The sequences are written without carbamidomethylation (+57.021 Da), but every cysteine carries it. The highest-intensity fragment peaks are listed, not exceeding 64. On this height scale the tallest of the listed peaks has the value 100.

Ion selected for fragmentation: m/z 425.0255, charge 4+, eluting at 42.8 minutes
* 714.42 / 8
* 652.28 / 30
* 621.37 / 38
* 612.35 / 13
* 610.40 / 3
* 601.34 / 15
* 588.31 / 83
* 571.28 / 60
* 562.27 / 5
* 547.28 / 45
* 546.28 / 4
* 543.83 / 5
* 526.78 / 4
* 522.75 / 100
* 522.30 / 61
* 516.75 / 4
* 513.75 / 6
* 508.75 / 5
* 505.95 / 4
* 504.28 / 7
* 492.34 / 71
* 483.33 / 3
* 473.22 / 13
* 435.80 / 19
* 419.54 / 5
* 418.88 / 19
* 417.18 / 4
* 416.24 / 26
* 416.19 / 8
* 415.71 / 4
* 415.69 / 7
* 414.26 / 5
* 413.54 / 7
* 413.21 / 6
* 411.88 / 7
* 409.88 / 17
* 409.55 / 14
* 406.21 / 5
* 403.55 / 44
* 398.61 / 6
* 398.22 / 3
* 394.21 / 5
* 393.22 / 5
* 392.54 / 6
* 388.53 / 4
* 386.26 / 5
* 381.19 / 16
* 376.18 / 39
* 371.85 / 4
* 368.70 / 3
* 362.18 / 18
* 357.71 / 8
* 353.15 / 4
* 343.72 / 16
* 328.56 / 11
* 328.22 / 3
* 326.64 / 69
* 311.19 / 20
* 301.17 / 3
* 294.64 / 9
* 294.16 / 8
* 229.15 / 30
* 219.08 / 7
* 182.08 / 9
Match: KVFEPILVIGRAKVK (45%) / IKTGKDALVKRRRR (5%)
Different peptides fit this precursor.
Peak labels (top candidate):
* 714.42 / 8 <b6>
* 652.28 / 30 <?>
* 621.37 / 38 <?>
* 612.35 / 13 <?>
* 610.40 / 3 <?>
* 601.34 / 15 <b5>
* 588.31 / 83 <?>
* 571.28 / 60 <?>
* 562.27 / 5 <?>
* 547.28 / 45 <?>
* 546.28 / 4 <?>
* 543.83 / 5 <?>
* 526.78 / 4 <?>
* 522.75 / 100 <?>
* 522.30 / 61 <?>
* 516.75 / 4 <?>
* 513.75 / 6 <?>
* 508.75 / 5 <?>
* 505.95 / 4 <?>
* 504.28 / 7 <b4>
* 492.34 / 71 <y9++>
* 483.33 / 3 <?>
* 473.22 / 13 <?>
* 435.80 / 19 <y8++>
* 419.54 / 5 <?>
* 418.88 / 19 <?>
* 417.18 / 4 <?>
* 416.24 / 26 <?>
* 416.19 / 8 <?>
* 415.71 / 4 <?>
* 415.69 / 7 <?>
* 414.26 / 5 <b7++>
* 413.54 / 7 <?>
* 413.21 / 6 <?>
* 411.88 / 7 <?>
* 409.88 / 17 <?>
* 409.55 / 14 <?>
* 406.21 / 5 <?>
* 403.55 / 44 <?>
* 398.61 / 6 <y11+++>
* 398.22 / 3 <?>
* 394.21 / 5 <?>
* 393.22 / 5 <?>
* 392.54 / 6 <?>
* 388.53 / 4 <?>
* 386.26 / 5 <y7++>
* 381.19 / 16 <?>
* 376.18 / 39 <?>
* 371.85 / 4 <?>
* 368.70 / 3 <?>
* 362.18 / 18 <?>
* 357.71 / 8 <b6++>
* 353.15 / 4 <?>
* 343.72 / 16 <?>
* 328.56 / 11 <y9+++>
* 328.22 / 3 <?>
* 326.64 / 69 <?>
* 311.19 / 20 <?>
* 301.17 / 3 <b5++>
* 294.64 / 9 <?>
* 294.16 / 8 <?>
* 229.15 / 30 <y2-NH3>
* 219.08 / 7 <?>
* 182.08 / 9 <?>

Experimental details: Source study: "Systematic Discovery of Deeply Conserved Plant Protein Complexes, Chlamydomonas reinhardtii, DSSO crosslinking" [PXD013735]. Organism(s): Chlamydomonas reinhardtii. Experimental condition: run type: fraction series; strain: UTEX 90; material: whole-cell native extract; treatment: DSSO crosslinking (0.5 mM, 1 hour); extract: size exclusion chromatography fraction of native extract; fraction: SEC fraction 14. Cleaved with chymotrypsin. Spectra were recorded on Orbitrap Fusion Lumos using CID fragmentation.